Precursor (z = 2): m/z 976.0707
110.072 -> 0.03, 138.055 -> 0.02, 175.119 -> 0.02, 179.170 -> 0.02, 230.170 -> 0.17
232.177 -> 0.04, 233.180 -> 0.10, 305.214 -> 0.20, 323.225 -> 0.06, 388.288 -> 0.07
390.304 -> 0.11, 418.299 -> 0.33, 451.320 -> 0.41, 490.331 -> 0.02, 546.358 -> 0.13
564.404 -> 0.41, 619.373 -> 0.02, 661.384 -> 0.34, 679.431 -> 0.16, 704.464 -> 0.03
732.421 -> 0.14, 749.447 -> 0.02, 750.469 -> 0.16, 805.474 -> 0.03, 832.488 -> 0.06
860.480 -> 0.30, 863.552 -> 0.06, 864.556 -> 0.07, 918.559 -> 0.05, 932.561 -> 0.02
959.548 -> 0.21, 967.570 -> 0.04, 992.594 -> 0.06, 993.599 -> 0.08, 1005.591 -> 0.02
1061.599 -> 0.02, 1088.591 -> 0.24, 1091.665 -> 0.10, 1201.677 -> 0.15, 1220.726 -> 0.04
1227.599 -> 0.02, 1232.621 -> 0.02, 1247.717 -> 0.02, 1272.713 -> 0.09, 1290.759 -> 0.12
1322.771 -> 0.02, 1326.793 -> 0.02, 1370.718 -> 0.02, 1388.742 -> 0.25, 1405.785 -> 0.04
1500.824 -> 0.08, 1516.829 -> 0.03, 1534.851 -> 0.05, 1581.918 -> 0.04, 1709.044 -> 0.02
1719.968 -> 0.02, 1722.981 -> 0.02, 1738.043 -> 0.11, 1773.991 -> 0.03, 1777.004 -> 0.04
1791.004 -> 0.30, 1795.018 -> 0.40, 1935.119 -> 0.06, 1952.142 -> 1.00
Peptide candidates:
- [TMTpro]-LQDAQVELADIK[TMTpro] (confidence 99%)
Share of listed intensity explained: 53%; Neutral mass: 1950.127 Da
Annotated peaks: 305.21 = intact tag, 390.30 = a1, 418.30 = b1, 451.32 = y1, 546.36 = b2, 564.40 = y2, 661.38 = b3, 679.43 = y3, 732.42 = b4, 750.47 = y4, 832.49 = a5, 860.48 = b5, 863.55 = y5, 959.55 = b6, 992.59 = y6, 1088.59 = b7, 1091.67 = y7, 1201.68 = b8, 1272.71 = b9, 1290.76 = y9, 1370.72 = b10-NH3, 1405.79 = y10, 1500.82 = b11, 1516.83 = y11-NH3

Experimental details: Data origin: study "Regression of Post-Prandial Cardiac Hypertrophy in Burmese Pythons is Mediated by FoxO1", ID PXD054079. The sample derives from Python bivittatus. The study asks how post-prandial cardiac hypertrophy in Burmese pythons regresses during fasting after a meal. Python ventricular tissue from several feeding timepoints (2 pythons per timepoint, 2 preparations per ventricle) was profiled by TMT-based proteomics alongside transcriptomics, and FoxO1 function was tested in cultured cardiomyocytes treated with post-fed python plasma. Recorded for this sample: material: heart ventricle tissue; mixed: pooled feeding timepoints (TMT multiplex). Proteolysis was carried out with trypsin. The instrument in this experiment was Q Exactive HF-X. The software merged each recognised isotope cluster into one peak at charge 1.